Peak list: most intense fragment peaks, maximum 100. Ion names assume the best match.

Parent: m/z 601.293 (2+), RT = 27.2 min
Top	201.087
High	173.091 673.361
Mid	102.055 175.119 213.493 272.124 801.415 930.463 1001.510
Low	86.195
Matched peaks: 175.119 y1 | 673.361 y6 | 801.415 y7 | 930.463 y8 | 201.087 b2 | 272.124 b3 | 173.091 a2 | 102.055 imm(E)
Putative peptide: AEAEQAENLAR (0.99)
Chemical formula: C48H80N16O20
Calculated mass: 1200.5735 Da
Intensity explained: 87%
Bonds covered: 5 of 10

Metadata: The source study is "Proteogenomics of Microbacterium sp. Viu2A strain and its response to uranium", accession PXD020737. Sample source (organism): Microbacterium sp. Experimental condition: strain: Viu2A. The protein sample was treated with trypsin for digestion. The measurements were made on Q Exactive HF.